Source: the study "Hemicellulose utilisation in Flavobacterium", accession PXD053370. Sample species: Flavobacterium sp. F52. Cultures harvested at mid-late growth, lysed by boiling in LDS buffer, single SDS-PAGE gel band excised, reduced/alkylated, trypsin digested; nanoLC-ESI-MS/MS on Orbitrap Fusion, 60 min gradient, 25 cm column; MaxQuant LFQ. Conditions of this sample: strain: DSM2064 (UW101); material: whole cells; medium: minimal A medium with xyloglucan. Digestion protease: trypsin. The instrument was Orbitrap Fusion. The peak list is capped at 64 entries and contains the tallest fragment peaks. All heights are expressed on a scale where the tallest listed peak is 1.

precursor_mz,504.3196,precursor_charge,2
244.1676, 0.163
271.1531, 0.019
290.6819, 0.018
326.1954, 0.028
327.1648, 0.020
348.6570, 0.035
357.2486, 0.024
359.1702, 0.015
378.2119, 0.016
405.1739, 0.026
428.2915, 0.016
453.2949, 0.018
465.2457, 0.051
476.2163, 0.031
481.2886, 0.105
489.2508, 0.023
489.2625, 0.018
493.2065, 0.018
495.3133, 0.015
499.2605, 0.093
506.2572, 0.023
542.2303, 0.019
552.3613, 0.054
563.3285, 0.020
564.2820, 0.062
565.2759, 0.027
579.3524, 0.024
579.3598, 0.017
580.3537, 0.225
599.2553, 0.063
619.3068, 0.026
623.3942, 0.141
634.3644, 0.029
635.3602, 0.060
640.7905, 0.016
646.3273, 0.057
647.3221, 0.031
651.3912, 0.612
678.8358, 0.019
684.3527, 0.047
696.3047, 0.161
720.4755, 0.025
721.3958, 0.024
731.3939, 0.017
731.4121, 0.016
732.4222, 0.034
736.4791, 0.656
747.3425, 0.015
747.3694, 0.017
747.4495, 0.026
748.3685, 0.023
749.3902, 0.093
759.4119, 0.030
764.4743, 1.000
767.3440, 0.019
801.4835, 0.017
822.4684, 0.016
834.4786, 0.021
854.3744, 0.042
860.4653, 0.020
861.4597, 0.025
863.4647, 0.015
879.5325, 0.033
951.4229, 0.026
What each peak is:
244.1676 → y2+ +PK
357.2486 → y3+ +L
428.2915 → y4+ +A
271.1531 → b2+ +RN
481.2886 → b4+ +PL
580.3537 → b5+ +V
290.6819 → b5++
651.3912 → b6+ +A
326.1954 → b6++
764.4743 → b7+ +L
720.4755 → y7-NH3+
563.3285 → b5-NH3+
634.3644 → b6-NH3+
747.4495 → b7-NH3+
453.2949 → a4+
552.3613 → a5+
623.3942 → a6+
736.4791 → a7+
495.3133 → prec-H2O++
Sequences that fit:
  RNPLVALPK, 99%
Modifications: none; Chemical formula: C46H82N14O11; Explained intensity: 68%; Cleavages seen: 5 of 8; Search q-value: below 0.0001; Measured neutral mass: 1006.625 Da